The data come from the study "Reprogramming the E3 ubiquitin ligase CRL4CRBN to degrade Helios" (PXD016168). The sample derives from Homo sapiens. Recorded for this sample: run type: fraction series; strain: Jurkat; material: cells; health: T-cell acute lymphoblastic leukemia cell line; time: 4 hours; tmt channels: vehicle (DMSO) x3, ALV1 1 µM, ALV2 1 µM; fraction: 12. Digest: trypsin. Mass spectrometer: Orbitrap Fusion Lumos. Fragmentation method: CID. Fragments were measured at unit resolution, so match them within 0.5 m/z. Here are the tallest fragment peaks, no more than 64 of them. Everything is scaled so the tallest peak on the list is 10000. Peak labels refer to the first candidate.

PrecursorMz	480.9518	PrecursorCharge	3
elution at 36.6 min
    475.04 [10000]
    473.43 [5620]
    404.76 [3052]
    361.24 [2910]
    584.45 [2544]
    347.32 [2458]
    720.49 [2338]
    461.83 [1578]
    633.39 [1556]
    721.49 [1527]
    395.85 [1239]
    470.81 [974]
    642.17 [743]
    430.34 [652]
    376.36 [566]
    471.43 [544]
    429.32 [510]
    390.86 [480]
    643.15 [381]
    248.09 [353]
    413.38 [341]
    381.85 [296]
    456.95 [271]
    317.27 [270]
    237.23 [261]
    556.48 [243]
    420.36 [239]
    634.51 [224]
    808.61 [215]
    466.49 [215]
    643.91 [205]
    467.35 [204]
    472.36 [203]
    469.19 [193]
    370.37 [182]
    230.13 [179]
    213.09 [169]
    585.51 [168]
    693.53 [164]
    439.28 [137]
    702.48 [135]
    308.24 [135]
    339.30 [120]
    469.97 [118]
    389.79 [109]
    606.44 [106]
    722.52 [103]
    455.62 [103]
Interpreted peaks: 237.23 [y_2^2], 317.27 [y_3^2], 376.36 [y_1], 395.85 [b_5-H2O^2], 404.76 [b_5^2], 420.36 [y_5-H2O^2], 429.32 [y_5^2], 471.43 [b_2], 472.36 [b_2 isotope], 473.43 [y_2], 475.04 [parent-H2O^3], 556.48 [a_3], 584.45 [b_3], 585.51 [b_3 isotope], 633.39 [y_3], 634.51 [y_3 isotope], 720.49 [y_4], 808.61 [b_5]
Candidates:
1. (tmt)-IQLHSC(cam)PK(tmt) (prob. 99%)
Modified residues: a TMT 6/10/11-plex tag on the N-terminus, carbamidomethylation on C6 and a TMT 6/10/11-plex tag on K8
Share of listed intensity explained: 66%
Source protein: DNA-binding protein SATB1 (SATB1, Q01826)
Residues: 168-175
Taxon: Homo sapiens
Neutral mass: 1439.834 Da
Order not shown by the fragments: I1-Q2